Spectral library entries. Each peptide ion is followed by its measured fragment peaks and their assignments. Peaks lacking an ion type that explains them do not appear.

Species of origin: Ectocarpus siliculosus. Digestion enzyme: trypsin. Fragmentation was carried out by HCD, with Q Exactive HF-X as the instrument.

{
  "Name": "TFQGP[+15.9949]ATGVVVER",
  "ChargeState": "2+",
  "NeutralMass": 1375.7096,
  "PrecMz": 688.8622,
  "mz_array": [101.072, 120.081, 158.093, 175.119, 185.092, 186.088, 221.129, 249.124, 276.135, 304.162, 359.170, 377.182, 403.230, 434.202, 463.259, 472.264, 502.298, 555.800, 564.803, 601.366, 658.389, 759.437, 830.474, 943.521, 1000.542, 1111.578, 1128.601],
  "intensity_array": [447, 109, 46, 111, 34, 135, 917, 287, 91, 70, 44, 68, 115, 73, 45, 94, 173, 380, 29, 49, 391, 225, 51, 626, 1000, 168, 271],
  "assignment": ["Q immonium", "F immonium", "y1-NH3+", "y1+", "int. P[+15.9949]A", "int. QG", "a2+", "b2+", "int. FQ", "y2+", "b3-H2O+", "b3+", "y3+", "b4+", "y9-H2O++", "y9++", "y4+", "y11-H2O++", "y11++", "y5+", "y6+", "y7+", "y8+", "y9+", "y10+", "y11-NH3+", "y11+"]
}
Chance of being right: 0.90

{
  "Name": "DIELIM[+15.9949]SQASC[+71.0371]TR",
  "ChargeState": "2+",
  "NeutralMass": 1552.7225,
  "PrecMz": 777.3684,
  "mz_array": [175.120, 201.124, 215.140, 229.119, 243.135, 276.168, 358.161, 450.214, 471.246, 537.246, 584.330, 608.285, 736.342, 823.373, 906.411, 970.408, 1019.496, 1083.493, 1196.578],
  "intensity_array": [224, 674, 83, 538, 143, 95, 1000, 129, 460, 244, 79, 278, 187, 549, 368, 590, 242, 284, 97],
  "assignment": ["y1+", "a2+", "int. IE-CO", "b2+", "int. IE", "y2+", "b3+", "y3+", "b4+", "y4+", "b5+", "y5+", "y6+", "y7+", "y8-CH4SO+", "y8+", "y9-CH4SO+", "y9+", "y10+"]
}
Chance of being right: 0.90

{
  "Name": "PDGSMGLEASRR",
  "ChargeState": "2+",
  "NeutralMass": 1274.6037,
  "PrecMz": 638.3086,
  "mz_array": [102.056, 175.119, 185.092, 213.087, 270.108, 357.139, 489.288, 523.267, 532.270, 589.781, 629.305, 629.799, 771.413, 1101.504],
  "intensity_array": [73, 177, 36, 64, 41, 36, 47, 37, 1000, 41, 115, 200, 40, 39],
  "assignment": ["E immonium", "y1+", "a2+", "b2+", "b3+", "b4+", "y4+", "y10-H2O++", "y10++", "y11++", "precursor-H2O++", "precursor-NH3++", "y7-NH3+", "b11+"]
}
Chance of being right: 0.99

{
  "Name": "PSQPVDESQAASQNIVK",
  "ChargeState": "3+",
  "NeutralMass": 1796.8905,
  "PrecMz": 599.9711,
  "mz_array": [129.103, 130.087, 147.113, 246.182, 295.141, 313.151, 509.273, 624.300, 688.404, 753.338, 759.440, 830.473],
  "intensity_array": [1000, 334, 514, 157, 255, 350, 384, 273, 464, 172, 515, 492],
  "assignment": ["y1-H2O+", "y1-NH3+", "y1+", "y2+", "b3-H2O+", "b3+", "b5+", "b6+", "y6+", "b7+", "y7+", "y8+"]
}
Chance of being right: 0.99